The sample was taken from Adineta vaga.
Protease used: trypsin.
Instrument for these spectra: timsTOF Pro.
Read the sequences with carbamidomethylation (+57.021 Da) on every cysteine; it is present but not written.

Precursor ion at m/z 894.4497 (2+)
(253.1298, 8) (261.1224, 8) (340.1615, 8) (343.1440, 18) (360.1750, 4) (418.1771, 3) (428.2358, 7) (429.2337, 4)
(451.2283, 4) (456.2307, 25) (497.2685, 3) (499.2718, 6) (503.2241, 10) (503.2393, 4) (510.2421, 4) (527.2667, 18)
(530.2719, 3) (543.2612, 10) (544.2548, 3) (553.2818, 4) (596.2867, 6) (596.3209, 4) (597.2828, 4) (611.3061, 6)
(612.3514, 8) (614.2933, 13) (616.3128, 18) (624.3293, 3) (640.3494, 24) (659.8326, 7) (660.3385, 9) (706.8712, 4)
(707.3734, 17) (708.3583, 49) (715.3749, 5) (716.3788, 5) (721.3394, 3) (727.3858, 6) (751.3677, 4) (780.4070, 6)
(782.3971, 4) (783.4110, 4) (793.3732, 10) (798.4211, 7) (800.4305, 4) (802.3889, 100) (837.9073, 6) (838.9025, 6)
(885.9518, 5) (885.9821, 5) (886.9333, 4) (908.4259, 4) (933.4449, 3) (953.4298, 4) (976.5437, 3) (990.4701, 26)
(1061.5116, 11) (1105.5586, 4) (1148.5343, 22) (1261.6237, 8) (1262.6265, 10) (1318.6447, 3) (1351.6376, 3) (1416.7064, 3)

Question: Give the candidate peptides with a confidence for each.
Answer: LAPNMISAGMSVIYSPH
Estimated probability: 99%
Not ruled out: none in contention

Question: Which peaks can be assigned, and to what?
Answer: y2 (253.1298), y3 (340.1615), y4 (503.2241), y5 (616.3128), y6 (715.3749), y8 (933.4449), y9 (990.4701), y10 (1061.5116), y11 (1148.5343), y12 (1261.6237), y15^2+ (802.3889), y16^2+ (837.9073), b5 (527.2667), b6 (640.3494), b7 (727.3858), b8 (798.4211), y15-18^2+ (793.3732), b5-17 (510.2421), b8-18 (780.4070), a5 (499.2718), a6 (612.3514), PNM internal (343.1440), PNMI internal (456.2307), PNMIS internal (543.2612), PNMISA internal (614.2933), y12 iso1 (1262.6265)